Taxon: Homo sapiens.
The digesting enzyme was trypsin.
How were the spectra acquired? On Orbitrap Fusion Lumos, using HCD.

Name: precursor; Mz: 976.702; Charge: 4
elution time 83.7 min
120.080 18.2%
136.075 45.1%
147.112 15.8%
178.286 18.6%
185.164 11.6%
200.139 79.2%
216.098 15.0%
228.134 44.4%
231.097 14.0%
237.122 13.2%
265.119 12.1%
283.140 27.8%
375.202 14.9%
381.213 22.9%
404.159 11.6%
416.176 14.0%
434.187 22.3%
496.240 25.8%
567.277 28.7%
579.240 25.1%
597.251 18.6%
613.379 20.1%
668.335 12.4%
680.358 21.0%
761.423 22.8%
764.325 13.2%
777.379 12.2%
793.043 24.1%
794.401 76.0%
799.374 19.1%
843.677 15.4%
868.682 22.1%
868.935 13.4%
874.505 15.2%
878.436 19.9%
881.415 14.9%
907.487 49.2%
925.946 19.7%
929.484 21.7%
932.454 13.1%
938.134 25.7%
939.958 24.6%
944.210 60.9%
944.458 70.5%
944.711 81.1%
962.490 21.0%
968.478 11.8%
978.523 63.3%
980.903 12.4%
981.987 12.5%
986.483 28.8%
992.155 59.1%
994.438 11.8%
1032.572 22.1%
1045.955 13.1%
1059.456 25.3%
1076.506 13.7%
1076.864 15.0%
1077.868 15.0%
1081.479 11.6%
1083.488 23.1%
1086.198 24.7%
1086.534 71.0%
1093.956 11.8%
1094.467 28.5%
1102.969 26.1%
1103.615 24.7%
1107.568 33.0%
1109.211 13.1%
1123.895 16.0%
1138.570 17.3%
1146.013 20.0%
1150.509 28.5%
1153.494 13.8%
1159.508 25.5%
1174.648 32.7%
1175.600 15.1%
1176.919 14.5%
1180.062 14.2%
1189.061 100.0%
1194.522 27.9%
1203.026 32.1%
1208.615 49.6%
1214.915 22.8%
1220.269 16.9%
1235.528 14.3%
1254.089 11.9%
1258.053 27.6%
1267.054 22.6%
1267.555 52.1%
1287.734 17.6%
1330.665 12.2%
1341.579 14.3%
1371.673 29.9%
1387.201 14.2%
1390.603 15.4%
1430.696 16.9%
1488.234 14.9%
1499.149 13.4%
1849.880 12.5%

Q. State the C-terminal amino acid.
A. K, that is, lysine.

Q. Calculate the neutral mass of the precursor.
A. It comes to 3902.779 Da, via (m/z − 1.00728) × 4.

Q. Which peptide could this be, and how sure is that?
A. NLFNEGNDVYREHDWNNSISQYTEALNIADYAK
Match probability: 99%

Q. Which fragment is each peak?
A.
mz,ion
120.080,imm F
136.075,imm Y
147.112,y1
200.139,a2
228.134,b2
375.202,b3
381.213,y3
496.240,y4
567.277,y5
680.358,y6
777.379,y7-NH3
794.401,y7
907.487,y8
978.523,y9
1059.456,b17^2+
1093.956,b18-H2O^2+
1094.467,b18-NH3^2+
1102.969,b18^2+
1107.568,y10
1150.509,b19-H2O^2+
1159.508,b19^2+
1194.522,b20-NH3^2+
1203.026,b20^2+
1208.615,y11
1258.053,b21-H2O^2+
1267.054,b21^2+
1267.555,b21^2+ isotope
1371.673,y12
1390.603,b23-NH3^2+
1499.149,b25^2+

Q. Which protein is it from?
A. Zinc finger CCCH domain-containing protein 7A (ZC3H7A, Q8IWR0), residues 45 to 77.

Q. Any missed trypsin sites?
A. Total missed: 1 (after R11).

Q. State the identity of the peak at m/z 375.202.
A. It is b3 at m/z 375.202: the first 3 residues (NLF), charge 1+.

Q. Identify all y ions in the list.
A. y1, y3, y4, y5, y6, y7, y8, y9, y10, y11 and y12.